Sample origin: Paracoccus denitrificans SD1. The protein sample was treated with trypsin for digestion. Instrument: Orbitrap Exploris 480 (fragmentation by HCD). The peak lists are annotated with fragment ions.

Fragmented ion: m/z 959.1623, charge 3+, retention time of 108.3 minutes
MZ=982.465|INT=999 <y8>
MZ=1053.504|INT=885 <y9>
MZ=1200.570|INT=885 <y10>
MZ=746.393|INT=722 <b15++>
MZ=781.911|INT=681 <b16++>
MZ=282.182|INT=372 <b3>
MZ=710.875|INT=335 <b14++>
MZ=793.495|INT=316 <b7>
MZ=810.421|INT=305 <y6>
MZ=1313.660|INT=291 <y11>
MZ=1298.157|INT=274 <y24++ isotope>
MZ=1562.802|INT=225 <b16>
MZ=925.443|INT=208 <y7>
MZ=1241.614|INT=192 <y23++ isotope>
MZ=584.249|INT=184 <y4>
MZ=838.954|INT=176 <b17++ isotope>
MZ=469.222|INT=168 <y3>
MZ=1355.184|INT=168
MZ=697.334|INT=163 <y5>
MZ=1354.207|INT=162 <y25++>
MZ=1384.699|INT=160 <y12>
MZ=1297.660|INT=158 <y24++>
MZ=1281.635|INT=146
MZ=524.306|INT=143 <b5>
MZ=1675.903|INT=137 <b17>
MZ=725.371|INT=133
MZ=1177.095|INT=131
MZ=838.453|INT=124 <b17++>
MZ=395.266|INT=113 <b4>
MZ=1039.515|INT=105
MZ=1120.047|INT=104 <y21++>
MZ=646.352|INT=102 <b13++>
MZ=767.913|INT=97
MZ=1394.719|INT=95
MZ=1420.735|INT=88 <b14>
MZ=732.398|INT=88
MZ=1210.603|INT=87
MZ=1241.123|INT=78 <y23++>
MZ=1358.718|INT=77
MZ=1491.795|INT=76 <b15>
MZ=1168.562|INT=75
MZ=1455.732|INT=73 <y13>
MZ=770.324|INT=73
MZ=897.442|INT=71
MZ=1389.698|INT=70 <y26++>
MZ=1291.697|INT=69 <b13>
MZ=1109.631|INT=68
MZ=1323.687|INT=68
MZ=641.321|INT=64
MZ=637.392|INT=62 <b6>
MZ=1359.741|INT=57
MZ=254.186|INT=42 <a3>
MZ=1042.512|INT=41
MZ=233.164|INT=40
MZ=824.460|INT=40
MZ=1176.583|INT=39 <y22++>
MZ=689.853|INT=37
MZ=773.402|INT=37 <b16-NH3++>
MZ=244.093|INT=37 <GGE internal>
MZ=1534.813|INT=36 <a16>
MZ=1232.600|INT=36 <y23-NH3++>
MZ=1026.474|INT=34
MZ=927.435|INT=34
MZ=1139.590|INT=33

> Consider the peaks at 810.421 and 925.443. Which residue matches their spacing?
The residue matching the gap of 115.022 is aspartate (D), residue mass 115.027.

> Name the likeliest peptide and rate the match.
PAILEIRPGTGGEEAALFAGDLLDMYR
Posterior probability: 0.99
Close rivals: n/a

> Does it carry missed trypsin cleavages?
Missed sites: 0.

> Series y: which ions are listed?
y3, y4, y5, y6, y7, y8, y9, y10, y11, y12, y13, y21, y22, y23, y24, y25 and y26.

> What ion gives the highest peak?
m/z 982.465 corresponds to y8, i.e. the last 8 residues (GDLLDMYR), charge 1+.